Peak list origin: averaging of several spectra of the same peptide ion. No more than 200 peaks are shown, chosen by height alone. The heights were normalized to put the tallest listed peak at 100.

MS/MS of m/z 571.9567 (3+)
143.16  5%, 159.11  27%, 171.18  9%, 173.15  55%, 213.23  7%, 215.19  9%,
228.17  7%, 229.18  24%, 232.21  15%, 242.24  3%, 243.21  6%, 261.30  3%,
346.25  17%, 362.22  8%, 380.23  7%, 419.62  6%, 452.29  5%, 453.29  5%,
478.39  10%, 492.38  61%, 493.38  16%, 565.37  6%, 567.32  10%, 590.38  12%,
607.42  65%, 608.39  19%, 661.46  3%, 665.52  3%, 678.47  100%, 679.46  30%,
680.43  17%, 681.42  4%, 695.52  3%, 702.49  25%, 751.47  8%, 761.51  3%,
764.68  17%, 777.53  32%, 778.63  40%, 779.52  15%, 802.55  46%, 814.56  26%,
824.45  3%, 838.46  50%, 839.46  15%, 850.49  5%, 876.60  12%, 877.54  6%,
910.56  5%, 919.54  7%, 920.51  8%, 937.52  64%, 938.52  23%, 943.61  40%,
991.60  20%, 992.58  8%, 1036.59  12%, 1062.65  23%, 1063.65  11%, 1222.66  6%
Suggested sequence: SALNEHADVVADLFGR
Confidence in the match: confident, 99%
Elemental formula: C74H116N22O25; Calculated mass: 1712.8482 Da; Share of listed intensity explained: 64%; Bonds covered: 9 of 15; Order not fixed by the main ion series: S1-A2, L3-H6, L13-F14, G15-R16
Identified fragments:
mz,ion
678.47,y6+
607.42,y5+
937.52,b9+
492.38,y4+
838.46,b8+
778.63,y14++
777.53,y7+
679.46,y6+ iso1
159.11,b2+
1062.65,y10+
938.52,b9+ iso1
991.60,y9+
608.39,y5+ iso1
493.38,y4+ iso1
839.46,b8+ iso1
232.21,y2+
876.60,y8+
590.38,y5-NH3+
1036.59,b10+
1063.65,y10+ iso1
215.19,y2-NH3+
362.22,y3-NH3+ or b7++
992.58,y9+ iso1
920.51,b9-NH3+
919.54,b9-H2O+
419.62,b8++
1222.66,b12+
877.54,y8+ iso1
695.52,a7+
661.46,y6-NH3+
761.51,b15-H2O++

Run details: The sample material stems from Zea mays. Fragmentation | HCD. Fragment tolerance: 0.5 m/z.